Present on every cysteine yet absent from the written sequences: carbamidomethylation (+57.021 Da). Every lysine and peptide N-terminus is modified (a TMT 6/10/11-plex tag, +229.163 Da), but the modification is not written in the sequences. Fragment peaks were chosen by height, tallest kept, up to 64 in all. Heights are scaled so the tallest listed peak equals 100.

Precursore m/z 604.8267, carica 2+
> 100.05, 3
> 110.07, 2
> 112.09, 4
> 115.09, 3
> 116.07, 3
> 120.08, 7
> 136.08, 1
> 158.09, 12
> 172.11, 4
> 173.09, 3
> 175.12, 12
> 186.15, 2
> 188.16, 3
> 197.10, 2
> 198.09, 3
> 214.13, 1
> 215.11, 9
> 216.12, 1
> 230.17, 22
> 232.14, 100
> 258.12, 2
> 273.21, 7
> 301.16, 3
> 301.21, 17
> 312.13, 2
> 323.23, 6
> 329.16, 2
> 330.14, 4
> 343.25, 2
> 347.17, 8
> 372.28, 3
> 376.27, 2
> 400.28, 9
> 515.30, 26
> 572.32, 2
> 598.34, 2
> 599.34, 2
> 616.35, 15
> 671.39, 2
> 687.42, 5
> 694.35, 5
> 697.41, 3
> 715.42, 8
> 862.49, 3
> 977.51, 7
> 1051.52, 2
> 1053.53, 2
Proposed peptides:
  AVDTVFN(+0.98)GR (confidence 0.99)
Theoretical neutral mass: 1207.6400 Da; Share of listed intensity explained: 84%; Backbone bonds with an ion: 8 of 8; Taxon: Mus musculus
Identified fragments: 112.09 (imm(R-NH3)) | 120.08 (imm(F)) | 158.09 (y1-NH3) | 175.12 (y1) | 214.13 (y2-H2O) | 215.11 (y2-NH3) | 230.17 (tag ion) | 232.14 (y2) | 273.21 (a1) | 301.21 (b1) | 329.16 (y3-H2O) | 330.14 (y3-NH3) | 347.17 (y3) | 372.28 (a2) | 400.28 (b2) | 515.30 (b3) | 598.34 (b4-H2O) | 616.35 (b4) | 687.42 (a5) | 694.35 (y6) | 697.41 (b5-H2O) | 715.42 (b5) | 862.49 (b6) | 977.51 (b7)

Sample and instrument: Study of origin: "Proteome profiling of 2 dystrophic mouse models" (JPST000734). Species: Mus musculus. Sample conditions: strain: C57BL/6 background; material: tibialis anterior muscle; health: mixed: healthy and Duchenne muscular dystrophy models; multiplexed genotypes: wild type, mdx, mdx52 (3 mice each); fraction: IEF fraction 10. Digestion protease: trypsin. Peptides were fragmented with HCD and the spectra were recorded on Q Exactive.